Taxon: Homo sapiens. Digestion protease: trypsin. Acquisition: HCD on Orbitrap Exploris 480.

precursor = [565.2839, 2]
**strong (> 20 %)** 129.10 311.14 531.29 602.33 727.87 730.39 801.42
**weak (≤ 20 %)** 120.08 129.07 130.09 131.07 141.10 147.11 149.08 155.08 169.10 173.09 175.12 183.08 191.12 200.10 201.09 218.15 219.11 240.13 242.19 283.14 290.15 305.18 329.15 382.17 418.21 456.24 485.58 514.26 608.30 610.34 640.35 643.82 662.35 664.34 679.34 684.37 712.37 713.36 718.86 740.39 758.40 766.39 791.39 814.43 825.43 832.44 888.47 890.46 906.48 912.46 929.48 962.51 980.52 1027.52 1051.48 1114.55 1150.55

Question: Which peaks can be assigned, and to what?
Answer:
* 801.42 = y7
* 602.33 = y5
* 311.14 = b3-H2O
* 730.39 = y6
* 531.29 = y4
* 912.46 = y8-NH3
* 175.12 = y1
* 418.21 = y3
* 183.08 = b2-H2O
* 200.10 = int. AQ
* 382.17 = b4-H2O
* 929.48 = y8
* 713.36 = y6-NH3
* 456.24 = y8-H2O^2
* 173.09 = a2
* 329.15 = b3
* 290.15 = y2
* 201.09 = b2
* 514.26 = y4-NH3

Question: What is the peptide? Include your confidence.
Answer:
  EAQAQALQDR 99%

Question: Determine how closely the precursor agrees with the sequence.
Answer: +0.8 ppm, based on a calculated m/z of 565.2835.

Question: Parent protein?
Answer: Rootletin (CROCC, Q5TZA2), residues 1676 to 1685.